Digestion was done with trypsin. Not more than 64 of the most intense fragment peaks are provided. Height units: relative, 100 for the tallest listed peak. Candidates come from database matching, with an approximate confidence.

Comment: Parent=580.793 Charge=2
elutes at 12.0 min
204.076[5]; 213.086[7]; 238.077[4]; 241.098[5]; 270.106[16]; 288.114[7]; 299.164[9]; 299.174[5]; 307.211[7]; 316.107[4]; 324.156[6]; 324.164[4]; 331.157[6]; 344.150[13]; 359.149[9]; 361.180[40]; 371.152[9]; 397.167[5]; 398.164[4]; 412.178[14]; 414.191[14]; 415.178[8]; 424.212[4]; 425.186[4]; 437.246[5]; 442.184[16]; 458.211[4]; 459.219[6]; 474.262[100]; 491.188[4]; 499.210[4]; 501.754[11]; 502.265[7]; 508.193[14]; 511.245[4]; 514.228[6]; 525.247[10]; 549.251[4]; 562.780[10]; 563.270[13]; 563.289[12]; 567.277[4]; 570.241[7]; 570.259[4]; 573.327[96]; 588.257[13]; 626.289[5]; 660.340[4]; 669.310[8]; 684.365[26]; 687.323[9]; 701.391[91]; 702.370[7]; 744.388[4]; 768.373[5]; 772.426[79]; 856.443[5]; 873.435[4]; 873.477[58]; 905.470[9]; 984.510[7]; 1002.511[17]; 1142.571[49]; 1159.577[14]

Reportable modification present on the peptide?
No, nothing to report.

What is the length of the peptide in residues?
Peptide length = 11 residues.

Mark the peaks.
361.18 [y3] | 474.26 [y4] | 573.33 [y5] | 701.39 [y6] | 772.43 [y7] | 873.48 [y8] | 437.25 [y8(2+)] | 1002.51 [y9] | 501.75 [y9(2+)] | 288.11 [b3] | 588.26 [b6] | 687.32 [b7] | 344.15 [y3-NH3] | 684.37 [y6-NH3] | 856.44 [y8-NH3] | 984.51 [y9-H2O] | 270.11 [b3-H2O] | 371.15 [b4-H2O] | 442.18 [b5-H2O] | 570.26 [b6-H2O] | 669.31 [b7-H2O]

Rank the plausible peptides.
GTETAQVIADR
Estimated confidence: 0.99

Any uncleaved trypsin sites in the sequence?
Zero missed sites.

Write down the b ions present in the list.
b3, b6 and b7.